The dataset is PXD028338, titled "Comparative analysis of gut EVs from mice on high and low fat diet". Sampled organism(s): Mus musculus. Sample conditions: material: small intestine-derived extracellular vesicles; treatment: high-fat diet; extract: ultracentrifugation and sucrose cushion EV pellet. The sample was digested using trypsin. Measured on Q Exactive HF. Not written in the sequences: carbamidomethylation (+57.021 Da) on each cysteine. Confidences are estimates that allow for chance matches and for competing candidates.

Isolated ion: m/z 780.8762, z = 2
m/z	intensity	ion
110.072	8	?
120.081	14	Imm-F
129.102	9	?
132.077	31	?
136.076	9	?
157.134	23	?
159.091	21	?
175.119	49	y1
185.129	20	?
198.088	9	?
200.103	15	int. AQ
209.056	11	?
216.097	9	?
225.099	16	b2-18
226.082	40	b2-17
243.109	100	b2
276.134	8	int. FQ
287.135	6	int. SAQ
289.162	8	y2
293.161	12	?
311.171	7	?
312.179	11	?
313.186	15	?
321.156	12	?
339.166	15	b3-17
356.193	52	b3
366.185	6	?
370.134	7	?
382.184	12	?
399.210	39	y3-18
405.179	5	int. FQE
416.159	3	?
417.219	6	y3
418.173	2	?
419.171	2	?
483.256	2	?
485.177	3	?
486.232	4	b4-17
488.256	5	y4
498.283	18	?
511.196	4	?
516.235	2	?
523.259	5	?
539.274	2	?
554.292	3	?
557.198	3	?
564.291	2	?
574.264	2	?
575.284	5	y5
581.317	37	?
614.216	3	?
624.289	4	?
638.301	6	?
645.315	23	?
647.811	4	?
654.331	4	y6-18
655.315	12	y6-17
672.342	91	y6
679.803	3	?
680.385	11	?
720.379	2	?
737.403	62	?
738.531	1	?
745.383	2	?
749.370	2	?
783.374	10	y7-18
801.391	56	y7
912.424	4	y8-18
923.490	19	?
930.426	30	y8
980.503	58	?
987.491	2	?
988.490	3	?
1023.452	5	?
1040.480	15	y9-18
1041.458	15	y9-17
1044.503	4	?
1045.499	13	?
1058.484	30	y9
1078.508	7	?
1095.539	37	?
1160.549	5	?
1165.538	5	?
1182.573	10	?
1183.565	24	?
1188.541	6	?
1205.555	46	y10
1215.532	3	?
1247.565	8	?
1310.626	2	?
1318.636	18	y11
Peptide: NQLFQEEPSAQNR
Confidence in the match: 99%
Mods: none
Calculated mass: 1559.7328 Da
Error: +3.2 ppm
Explained intensity: 52%
Backbone bonds with an ion: 11 of 12
Taxon: Mus musculus
Observed mass: 1559.738 Da
Order not fixed by the main ion series: N1-Q2